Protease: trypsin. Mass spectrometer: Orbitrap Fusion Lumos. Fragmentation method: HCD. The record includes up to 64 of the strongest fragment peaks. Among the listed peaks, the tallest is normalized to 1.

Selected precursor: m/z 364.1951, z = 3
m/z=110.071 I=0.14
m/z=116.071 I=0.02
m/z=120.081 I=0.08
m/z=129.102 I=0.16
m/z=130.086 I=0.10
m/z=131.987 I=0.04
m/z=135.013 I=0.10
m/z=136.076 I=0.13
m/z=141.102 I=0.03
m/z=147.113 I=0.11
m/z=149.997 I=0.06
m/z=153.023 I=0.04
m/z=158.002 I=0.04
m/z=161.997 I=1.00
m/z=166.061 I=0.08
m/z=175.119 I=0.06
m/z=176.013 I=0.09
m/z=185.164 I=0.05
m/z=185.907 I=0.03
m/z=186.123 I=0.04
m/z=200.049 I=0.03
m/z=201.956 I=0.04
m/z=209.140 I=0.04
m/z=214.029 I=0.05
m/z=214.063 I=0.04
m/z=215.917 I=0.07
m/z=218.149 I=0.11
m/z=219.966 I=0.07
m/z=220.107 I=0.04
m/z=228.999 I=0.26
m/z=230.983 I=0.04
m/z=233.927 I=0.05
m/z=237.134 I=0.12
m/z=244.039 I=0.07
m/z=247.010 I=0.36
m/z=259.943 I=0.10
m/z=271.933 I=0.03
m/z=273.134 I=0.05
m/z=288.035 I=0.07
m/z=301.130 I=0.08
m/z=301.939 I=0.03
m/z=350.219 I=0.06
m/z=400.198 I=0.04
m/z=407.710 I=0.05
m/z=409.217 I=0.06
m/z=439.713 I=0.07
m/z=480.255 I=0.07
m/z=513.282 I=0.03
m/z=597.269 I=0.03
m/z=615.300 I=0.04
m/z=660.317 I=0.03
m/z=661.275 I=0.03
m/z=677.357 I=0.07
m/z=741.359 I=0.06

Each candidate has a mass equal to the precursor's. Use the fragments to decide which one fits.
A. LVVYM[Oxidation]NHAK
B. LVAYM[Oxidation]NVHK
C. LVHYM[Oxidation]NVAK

C: LVHYM[Oxidation]NVAK. b and y ion matches: 3 for A, 2 for B and 7 for C.

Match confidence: 0.99
Fragment ions: y1 (147.113) | y2 (218.149) | y6 (741.359) | y7++ (439.713) | b3 (350.219) | b4 (513.282) | b5 (660.317) | y1-H2O (129.102) | y1-NH3 (130.086) | y6-CH4SO (677.357) | y7-CH4SO++ (407.710) | a2 (185.164) | imm H (110.071) | imm Y (136.076)